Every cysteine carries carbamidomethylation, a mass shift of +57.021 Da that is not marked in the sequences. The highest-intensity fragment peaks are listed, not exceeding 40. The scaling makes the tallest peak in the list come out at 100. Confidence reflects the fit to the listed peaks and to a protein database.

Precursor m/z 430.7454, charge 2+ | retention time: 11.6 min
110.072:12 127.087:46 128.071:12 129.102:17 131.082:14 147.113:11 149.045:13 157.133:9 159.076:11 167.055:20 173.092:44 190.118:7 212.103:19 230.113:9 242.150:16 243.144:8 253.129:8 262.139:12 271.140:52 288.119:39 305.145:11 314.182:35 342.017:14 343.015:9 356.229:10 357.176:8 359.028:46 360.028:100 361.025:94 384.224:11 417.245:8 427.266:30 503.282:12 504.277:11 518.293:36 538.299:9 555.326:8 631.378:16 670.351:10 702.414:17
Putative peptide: ASAITAAQK (firm)
PTMs: none
Monoisotopic mass: 859.4763 Da
Intensity explained: 18%
Cleavages seen: 5 of 8
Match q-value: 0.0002
Observed mass: 859.476 Da
Residues the ladder does not order: A1-S2, A6-Q8
Annotated peaks: 129.102 = y1-H2O+; 131.082 = a2+; 147.113 = y1+; 159.076 = b2+; 212.103 = b3-H2O+; 230.113 = b3+; 417.245 = y4+; 518.293 = y5+; 631.378 = y6+; 702.414 = y7+

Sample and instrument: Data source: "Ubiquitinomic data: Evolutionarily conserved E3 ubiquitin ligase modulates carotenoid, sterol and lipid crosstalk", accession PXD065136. Sampled organism(s): Phaffia rhodozyma. Conditions of this sample: strain: CBS 6938; genotype: wild type; material: cells; time: 12 h culture; extract: K-ε-GG ubiquitin remnant peptide enrichment. Proteolytic enzyme: trypsin. The spectra come from Q Exactive HF-X, and fragmentation was by HCD.